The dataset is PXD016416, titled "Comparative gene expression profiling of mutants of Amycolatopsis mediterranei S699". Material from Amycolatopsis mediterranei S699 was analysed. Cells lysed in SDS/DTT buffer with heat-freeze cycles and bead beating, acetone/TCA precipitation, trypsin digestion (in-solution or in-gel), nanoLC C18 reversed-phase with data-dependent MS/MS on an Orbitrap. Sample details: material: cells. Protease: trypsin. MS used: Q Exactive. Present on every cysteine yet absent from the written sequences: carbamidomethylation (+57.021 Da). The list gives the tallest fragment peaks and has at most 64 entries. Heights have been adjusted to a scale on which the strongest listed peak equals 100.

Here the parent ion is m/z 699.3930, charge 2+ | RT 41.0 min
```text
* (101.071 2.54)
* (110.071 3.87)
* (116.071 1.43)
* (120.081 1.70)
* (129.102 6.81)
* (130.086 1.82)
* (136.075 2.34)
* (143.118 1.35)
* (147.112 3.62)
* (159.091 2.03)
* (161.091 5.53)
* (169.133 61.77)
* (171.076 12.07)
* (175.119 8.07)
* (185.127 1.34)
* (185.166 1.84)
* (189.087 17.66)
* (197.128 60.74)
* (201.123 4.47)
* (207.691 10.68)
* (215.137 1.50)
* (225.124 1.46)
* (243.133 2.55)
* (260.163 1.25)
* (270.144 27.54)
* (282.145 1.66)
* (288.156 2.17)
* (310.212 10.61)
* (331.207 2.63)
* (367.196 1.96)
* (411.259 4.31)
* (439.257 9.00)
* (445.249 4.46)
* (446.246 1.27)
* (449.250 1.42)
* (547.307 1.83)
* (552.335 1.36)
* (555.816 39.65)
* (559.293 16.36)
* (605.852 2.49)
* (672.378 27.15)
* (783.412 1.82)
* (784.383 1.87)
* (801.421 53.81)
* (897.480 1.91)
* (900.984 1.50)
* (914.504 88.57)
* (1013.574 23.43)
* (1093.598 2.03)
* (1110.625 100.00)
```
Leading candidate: TSVPVIELNNGVR
How sure: 0.99
Lower-ranked matches: none
Modified residues: none
Formula: C60H104N18O20
Theoretical neutral mass: 1396.7674 Da
Cleavages seen: 10 of 12
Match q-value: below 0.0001
Neutral mass: 1396.771 Da
Peak assignments:
- 161.09: a(2)
- 169.13: internal-VP-28
- 171.08: b(2)-18
- 175.12: y(1)
- 189.09: b(2)
- 197.13: internal-VP
- 215.14: internal-IE-28
- 225.12: internal-IE-18
- 243.13: internal-IE
- 260.16: a(3)
- 270.14: b(3)-18
- 288.16: b(3)
- 310.21: internal-PVI
- 331.21: y(3)
- 367.20: b(4)-18
- 439.26: internal-PVIE
- 445.25: y(4)
- 547.31: y(10)-17^2
- 552.34: internal-PVIEL
- 555.82: y(10)^2
- 559.29: y(5)
- 672.38: y(6)
- 783.41: y(7)-18
- 801.42: y(7)
- 897.48: y(8)-17
- 914.50: y(8)
- 1013.57: y(9)
- 1093.60: y(10)-17
- 1110.63: y(10)